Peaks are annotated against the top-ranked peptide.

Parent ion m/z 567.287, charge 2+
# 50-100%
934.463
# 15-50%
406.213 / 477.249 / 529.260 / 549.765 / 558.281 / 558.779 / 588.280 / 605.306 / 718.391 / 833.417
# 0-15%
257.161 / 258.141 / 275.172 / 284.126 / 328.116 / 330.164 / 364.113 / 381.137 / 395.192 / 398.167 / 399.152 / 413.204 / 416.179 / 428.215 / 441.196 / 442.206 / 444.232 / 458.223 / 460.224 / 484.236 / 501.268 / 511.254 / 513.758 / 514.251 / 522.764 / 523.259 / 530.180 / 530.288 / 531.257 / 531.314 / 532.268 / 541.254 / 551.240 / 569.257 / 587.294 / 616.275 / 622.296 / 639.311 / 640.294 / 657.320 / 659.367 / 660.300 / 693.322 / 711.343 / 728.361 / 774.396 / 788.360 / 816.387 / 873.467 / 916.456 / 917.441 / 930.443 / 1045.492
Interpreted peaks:
275.17: y2 +QK
406.21: y3 +M
477.25: y4 +A
605.31: y5 +Q
718.39: y6 +I
833.42: y7 +D
934.46: y8 +T
416.18: b4
529.26: b5 +I
657.32: b6 +Q
728.36: b7 +A
257.16: y2-H2O
258.14: y2-NH3
460.22: y4-NH3
588.28: y5-NH3
816.39: y7-NH3
916.46: y8-H2O
917.44: y8-NH3
1045.49: y9-NH3
522.76: y9-H2O 2+
523.26: y9-NH3 2+
284.13: b3-NH3
398.17: b4-H2O
399.15: b4-NH3
511.25: b5-H2O
639.31: b6-H2O
640.29: b6-NH3
501.27: a5
558.28: prec-H2O 2+
558.78: prec-NH3 2+
330.16: internal TDI
428.22: internal DIQA
458.22: internal QTDI
Best candidate: AQTDIQAMQK - very high
Modified residues: none
Formula: C46H80N14O17S
Calculated monoisotopic mass: 1132.5547 Da
Bond coverage: 7 of 9
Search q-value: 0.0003

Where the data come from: The analysed material came from Phocaeicola dorei CL02T00C15. Sample conditions: strain: CL02T00C15; medium: SAB+ broth. Proteolysis: trypsin. Acquired on timsTOF Pro.